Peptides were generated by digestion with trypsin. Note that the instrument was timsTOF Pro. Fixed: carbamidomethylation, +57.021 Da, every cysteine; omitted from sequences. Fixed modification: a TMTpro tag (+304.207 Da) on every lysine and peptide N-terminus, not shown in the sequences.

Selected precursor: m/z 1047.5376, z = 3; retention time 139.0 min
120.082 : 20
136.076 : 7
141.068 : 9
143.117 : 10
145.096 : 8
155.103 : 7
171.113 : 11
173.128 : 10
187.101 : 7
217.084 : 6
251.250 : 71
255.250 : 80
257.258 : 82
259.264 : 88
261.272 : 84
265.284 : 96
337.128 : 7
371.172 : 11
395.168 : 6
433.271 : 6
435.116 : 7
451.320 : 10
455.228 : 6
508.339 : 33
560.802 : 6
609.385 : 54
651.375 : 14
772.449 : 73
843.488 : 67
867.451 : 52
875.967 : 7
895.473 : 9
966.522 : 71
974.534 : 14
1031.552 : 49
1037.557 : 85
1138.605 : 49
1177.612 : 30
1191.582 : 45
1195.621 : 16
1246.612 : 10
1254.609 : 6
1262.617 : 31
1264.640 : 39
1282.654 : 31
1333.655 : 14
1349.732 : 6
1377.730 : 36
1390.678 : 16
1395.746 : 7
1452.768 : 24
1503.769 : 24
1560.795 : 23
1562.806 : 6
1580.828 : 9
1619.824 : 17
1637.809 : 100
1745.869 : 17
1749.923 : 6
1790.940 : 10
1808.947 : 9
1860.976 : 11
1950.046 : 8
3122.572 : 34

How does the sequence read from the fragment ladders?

The precursor's neutral mass is 3139.591 Da, given m/z 1047.5376 and charge 3+.

y series | from C-terminus | start H2O + H+ (19.018):
y1 451.320: +432.302 = K(+304.21)
y2 508.339: +57.019 = G
y3 609.385: +101.046 = T
y4 772.449: +163.064 = Y
y5 843.488: +71.039 = A
y6 974.534: +131.046 = M
y7 1031.552: +57.018 = G
y8 1191.582: +160.030 = C(+57.02)
y9 1262.617: +71.035 = A
y10 1333.655: +71.038 = A
y11 1390.678: +57.023 = G
y12 1503.769: +113.091 = L/I
y13 1560.795: +57.026 = G
y15 1745.869: +185.074 = maybe A + N, or G + Q; order not shown
What is left from the last y ion to MH+: 1394.73 = residues not identified by this step

b fragments, read from the N-terminus, starting with one proton (1.007):
b1 433.271: +432.264 = Q with the terminal +304.21
b3 651.375: +218.104 = maybe A + F; order not shown
b5 867.451: +216.076 = maybe D + T, or E + S; order not shown
b6 966.522: +99.071 = V
b7 1037.557: +71.035 = A
b8 1138.605: +101.048 = T
b9 1195.621: +57.016 = G
b10 1282.654: +87.033 = S
b11 1395.746: +113.092 = L/I
b12 1452.768: +57.022 = G
b13 1580.828: +128.060 = Q
b(n) 1950.046: +369.218 = residues not identified by this step

The steps fix Q<gap 218.104><gap 216.076>VATGSLGQGLGAACGMAYTGK, where a mass stands for residues that they leave open. Leu and Ile weigh the same, so both are written L.

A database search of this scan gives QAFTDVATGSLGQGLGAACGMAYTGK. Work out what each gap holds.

218.104 Da is AF, whose residues add up to 218.106.
216.076 Da is TD, whose residues add up to 216.075.
Its calculated mass is 3139.593 Da, and the precursor gives 3139.591.

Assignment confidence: confident
Assignments: 451.320 is y1+, 508.339 is y2+, 609.385 is y3+, 772.449 is y4+, 843.488 is y5+, 974.534 is y6+, 1031.552 is y7+, 1191.582 is y8+, 1262.617 is y9+, 1333.655 is y10+, 1390.678 is y11+, 1503.769 is y12+, 1560.795 is y13+, 1745.869 is y15+, 433.271 is b1+, 651.375 is b3+, 867.451 is b5+, 966.522 is b6+, 1037.557 is b7+, 1138.605 is b8+, 1195.621 is b9+, 1282.654 is b10+, 1395.746 is b11+, 1452.768 is b12+, 1580.828 is b13+, 1950.046 is b18+, 1177.612 is b9-H2O+, 1264.640 is b10-H2O+, 1377.730 is b11-H2O+, 1562.806 is b13-H2O+, 1619.824 is b14-H2O+, 1790.940 is b16-NH3+, 1860.976 is b17-H2O+, 143.117 is int. VA-CO, 171.113 is int. VA, 217.084 is int. TD, 120.082 is immonium F, 136.076 is immonium Y